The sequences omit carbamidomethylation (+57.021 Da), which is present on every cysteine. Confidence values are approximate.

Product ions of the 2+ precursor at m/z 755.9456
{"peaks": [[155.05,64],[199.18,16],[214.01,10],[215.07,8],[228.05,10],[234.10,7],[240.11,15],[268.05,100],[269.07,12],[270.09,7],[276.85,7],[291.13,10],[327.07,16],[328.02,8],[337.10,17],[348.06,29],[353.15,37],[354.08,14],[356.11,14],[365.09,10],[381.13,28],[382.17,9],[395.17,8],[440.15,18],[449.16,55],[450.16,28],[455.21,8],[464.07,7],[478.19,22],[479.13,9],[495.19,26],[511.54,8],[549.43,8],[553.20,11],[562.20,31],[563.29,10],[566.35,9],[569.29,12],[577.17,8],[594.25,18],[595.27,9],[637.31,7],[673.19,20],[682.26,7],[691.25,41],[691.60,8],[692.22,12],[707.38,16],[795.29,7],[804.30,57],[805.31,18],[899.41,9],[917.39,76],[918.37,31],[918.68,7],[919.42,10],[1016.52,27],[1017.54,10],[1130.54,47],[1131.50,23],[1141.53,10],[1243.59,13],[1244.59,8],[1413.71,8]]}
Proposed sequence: PGLINVLIEITGGSK, 99%
Chemical formula: C68H119N17O21
Calculated mass: 1509.8766 Da
Error: +0.0 ppm
Share of listed intensity explained: 72%
Organism: Trichodesmium erythraeum
Precursor neutral mass: 1509.877 Da
Order taken from the database: S14-K15
Peak annotations: 234.10 [y2], 291.13 [y3], 348.06 [y4], 449.16 [y5], 562.20 [y6], 691.25 [y7], 804.30 [y8], 917.39 [y9], 1016.52 [y10], 1130.54 [y11], 1243.59 [y12], 1413.71 [y14], 155.05 [b2], 268.05 [b3], 381.13 [b4], 495.19 [b5], 594.25 [b6], 707.38 [b7], 337.10 [y7-H2O²⁺], 899.41 [y9-H2O], 478.19 [b5-NH3], 577.17 [b6-NH3], 240.11 [a3], 353.15 [a4], 382.17 [b4 isotope], 479.13 [b5-NH3 isotope], 563.29 [y6 isotope], 805.31 [y8 isotope], 918.37 [y9 isotope], 1017.54 [y10 isotope], 1131.50 [y11 isotope], 1244.59 [y12 isotope]

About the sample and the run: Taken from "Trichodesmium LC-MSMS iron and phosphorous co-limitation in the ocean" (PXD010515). Biological source: Trichodesmium erythraeum IMS101. Sample conditions: strain: IMS101. Digestion protease: trypsin. The peptides were measured on Orbitrap Fusion. MS2 resolution: low (0.5 m/z tolerance).